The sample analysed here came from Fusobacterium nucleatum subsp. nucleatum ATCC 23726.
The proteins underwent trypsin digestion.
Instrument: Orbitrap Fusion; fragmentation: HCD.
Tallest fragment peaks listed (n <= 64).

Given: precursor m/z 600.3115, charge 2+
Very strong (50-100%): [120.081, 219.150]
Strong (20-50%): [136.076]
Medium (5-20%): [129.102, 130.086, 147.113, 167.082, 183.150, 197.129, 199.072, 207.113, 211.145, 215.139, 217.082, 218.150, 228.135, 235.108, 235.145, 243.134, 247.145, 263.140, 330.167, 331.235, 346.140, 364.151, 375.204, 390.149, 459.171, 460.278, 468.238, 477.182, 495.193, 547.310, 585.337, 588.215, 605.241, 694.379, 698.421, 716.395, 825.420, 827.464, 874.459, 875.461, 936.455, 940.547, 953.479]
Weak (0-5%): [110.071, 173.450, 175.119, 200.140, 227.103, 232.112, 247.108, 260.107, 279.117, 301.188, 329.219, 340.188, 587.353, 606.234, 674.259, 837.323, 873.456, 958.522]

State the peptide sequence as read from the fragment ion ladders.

Charge 2+ and m/z 600.3115 put the neutral mass of the precursor at 1198.608 Da.

y ladder (C-terminus first), start = water + proton (19.018):
y1 147.113: +128.095 = K
y2 218.150: +71.037 = A
y3 331.235: +113.085 = L/I
y4 460.278: +129.043 = E
y5 547.310: +87.032 = S
y6 694.379: +147.069 = F
y7 825.420: +131.041 = M
y8 953.479: +128.059 = Q
Spacing between the final y ion and MH+: 246.14 = a gap that fits F + V (order open)

b ladder from the N-terminus, baseline proton = 1.007:
b2 247.145: +246.138 = a gap that fits F + V (order open)
b3 375.204: +128.059 = Q

The steps fix {246.138}QMFSELAK, where a mass stands for residues that they leave open. Each L may be isoleucine.

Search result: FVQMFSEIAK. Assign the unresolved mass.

- FV: calculated 246.137, observed 246.138
Calculated mass 1198.606 Da; observed 1198.608 Da.

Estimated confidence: 99%
Fragment matches: 120.081 Imm-F, 129.102 y(1)-H2O, 130.086 y(1)-NH3, 147.113 y(1), 199.072 int(SE-H2O), 200.140 y(2)-H2O, 207.113 int(FS-CO), 215.139 int(EI-CO), 217.082 int(SE), 218.150 y(2), 219.150 a(2), 228.135 int(VQ), 232.112 int(QM-CO), 235.108 int(FS), 243.134 int(EI), 247.145 b(2), 260.107 int(QM), 279.117 int(MF), 330.167 int(SEI), 331.235 y(3), 346.140 int(FSE-H2O), 364.151 int(FSE), 375.204 b(3), 460.278 y(4), 468.238 y(8)-H2O++, 495.193 int(MFSE), 547.310 y(5), 694.379 y(6), 825.420 y(7), 936.455 y(8)-NH3, 953.479 y(8)